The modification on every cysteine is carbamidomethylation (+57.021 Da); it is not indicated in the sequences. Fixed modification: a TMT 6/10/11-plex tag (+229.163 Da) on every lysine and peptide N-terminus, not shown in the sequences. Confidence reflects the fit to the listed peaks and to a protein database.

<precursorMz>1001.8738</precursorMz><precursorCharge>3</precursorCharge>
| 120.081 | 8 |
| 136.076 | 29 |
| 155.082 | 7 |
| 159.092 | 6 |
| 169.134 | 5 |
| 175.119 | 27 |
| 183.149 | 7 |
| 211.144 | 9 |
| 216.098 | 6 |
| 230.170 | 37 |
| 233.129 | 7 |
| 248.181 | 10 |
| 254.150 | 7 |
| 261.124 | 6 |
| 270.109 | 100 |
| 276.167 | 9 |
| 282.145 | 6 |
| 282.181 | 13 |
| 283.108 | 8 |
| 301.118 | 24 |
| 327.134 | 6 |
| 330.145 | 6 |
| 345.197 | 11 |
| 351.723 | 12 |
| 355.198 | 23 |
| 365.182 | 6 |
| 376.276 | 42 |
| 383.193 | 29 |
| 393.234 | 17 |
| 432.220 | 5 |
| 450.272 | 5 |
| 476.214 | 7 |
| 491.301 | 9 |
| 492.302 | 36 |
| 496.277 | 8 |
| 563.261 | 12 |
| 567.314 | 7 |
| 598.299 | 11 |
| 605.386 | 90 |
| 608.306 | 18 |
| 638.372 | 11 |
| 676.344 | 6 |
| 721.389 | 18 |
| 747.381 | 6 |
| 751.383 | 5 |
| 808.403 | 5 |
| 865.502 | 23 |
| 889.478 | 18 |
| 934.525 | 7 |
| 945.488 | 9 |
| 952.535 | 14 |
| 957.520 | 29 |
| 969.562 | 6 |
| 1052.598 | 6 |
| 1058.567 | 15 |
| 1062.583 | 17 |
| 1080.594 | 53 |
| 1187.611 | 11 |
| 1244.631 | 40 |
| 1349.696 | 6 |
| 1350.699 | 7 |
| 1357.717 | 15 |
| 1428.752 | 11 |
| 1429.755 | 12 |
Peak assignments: 136.076: imm(Y); 155.082: PG internal; 175.119: y_1; 183.149: LP-CO internal; 211.144: LP internal; 216.098: SQ internal; 230.170: whole tag; 233.129: PY-CO internal; 261.124: PY internal; 270.109: PGD internal; 282.181: PLA internal; 383.193: PGDL internal; 393.234: b_1; 432.220: y_3; 476.214: PYSQ internal; 492.302: b_2; 496.277: PGDLL internal; 563.261: y_4; 567.314: PGDLLA internal; 605.386: b_3; 676.344: y_5; 747.381: y_6; 865.502: b_5; 934.525: b_6-H2O; 952.535: b_6; 957.520: y_8; 1052.598: a_7; 1058.567: y_9; 1062.583: b_7-H2O; 1080.594: b_7; 1187.611: y_10; 1244.631: y_11; 1349.696: b_10; 1350.699: b_10 13C; 1357.717: y_12; 1428.752: y_13; 1429.755: y_13 13C
Proposed sequence: YVLPYSQPGDLLAIGETPLAIMQER
Probability correct: 99%
Runners-up: -
PTMs: only the fixed ones
Molecular formula: C134[13C]4H220N31[15N]O40S
Share of listed intensity explained: 71%
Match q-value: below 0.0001
Order taken from the database: P4-Y5, P8-D10, P18-L19, Q23-E24

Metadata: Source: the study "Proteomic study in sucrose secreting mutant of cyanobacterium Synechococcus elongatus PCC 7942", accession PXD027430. Sample: Synechococcus elongatus PCC 7942 = FACHB-805. Experimental condition: strain: PCC 7942. Proteins were proteolysed with trypsin. Tandem mass spectra were obtained on Q Exactive HF.